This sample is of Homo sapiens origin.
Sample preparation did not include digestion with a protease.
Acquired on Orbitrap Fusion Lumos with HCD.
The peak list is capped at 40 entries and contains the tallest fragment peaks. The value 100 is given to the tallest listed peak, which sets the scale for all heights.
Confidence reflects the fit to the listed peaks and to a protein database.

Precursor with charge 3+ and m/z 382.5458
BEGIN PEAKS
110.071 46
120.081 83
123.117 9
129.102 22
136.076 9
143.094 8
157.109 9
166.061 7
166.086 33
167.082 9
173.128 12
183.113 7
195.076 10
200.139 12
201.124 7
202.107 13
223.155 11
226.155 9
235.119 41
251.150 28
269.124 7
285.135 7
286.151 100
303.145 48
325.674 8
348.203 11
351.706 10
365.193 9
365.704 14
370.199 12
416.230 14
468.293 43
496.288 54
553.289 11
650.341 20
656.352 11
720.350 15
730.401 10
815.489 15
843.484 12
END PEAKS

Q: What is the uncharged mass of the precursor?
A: Multiplying (m/z − 1.00728) by 3 gives a neutral mass of 1144.616 Da.

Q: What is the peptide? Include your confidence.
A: REPLPHLHF, probability 99%

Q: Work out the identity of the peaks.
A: {"imm H": 110.071, "imm F": 120.081, "y1": 166.086, "internal HL-CO": 223.155, "internal PH": 235.119, "internal HL": 251.150, "b2-NH3": 269.124, "y2-H2O": 285.135, "b2": 286.151, "y2": 303.145, "y5 2+": 325.674, "internal LPH": 348.203, "b3-H2O": 365.193, "b6 2+": 365.704, "y3": 416.230, "a4": 468.293, "b4": 496.288, "y4": 553.289, "y5": 650.341, "b6": 730.401, "a7": 815.489, "b7": 843.484}

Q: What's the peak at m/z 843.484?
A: What appears at m/z 843.484 is b7, namely the first 7 residues (REPLPHL), charge 1+.

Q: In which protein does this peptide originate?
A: NAD-dependent protein deacetylase sirtuin-1 (SIRT1, Q96EB6), residues 466 to 474.